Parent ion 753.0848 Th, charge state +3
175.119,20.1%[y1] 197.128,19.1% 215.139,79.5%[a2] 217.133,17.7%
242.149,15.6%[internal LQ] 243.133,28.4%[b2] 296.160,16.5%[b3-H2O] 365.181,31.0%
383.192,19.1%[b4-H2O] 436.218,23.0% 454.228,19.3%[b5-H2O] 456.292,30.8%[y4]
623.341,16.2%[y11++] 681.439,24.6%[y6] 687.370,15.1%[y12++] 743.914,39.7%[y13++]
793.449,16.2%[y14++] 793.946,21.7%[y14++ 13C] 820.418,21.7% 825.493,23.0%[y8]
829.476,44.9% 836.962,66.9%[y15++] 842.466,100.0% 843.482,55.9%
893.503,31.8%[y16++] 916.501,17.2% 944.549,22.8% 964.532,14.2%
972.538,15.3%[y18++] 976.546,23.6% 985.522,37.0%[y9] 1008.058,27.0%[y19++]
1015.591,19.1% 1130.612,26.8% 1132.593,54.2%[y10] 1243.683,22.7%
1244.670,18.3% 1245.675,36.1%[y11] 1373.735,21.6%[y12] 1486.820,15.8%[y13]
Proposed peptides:
* EIASAISVLQLFC[Carbamidomethyl]GSPKPALR 99%
PTMs: carbamidomethylation on C13
Formula: C101H169N27O29S
Theoretical neutral mass: 2256.2300 Da
Mass error: +1.1 ppm
Bond coverage: 14 of 20
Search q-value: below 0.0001
Protein match: Coatomer subunit gamma (A0A7M7PXV6)
Position in protein: 281-301
Order taken from the database: E1-I2, S4-A5, G14-S15, P16-K17, P18-L20

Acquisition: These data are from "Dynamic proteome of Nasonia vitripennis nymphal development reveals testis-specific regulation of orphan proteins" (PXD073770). The sample was sourced from Nasonia vitripennis. Peptides were generated by digestion with trypsin. Tandem mass spectra were obtained on Q Exactive HF.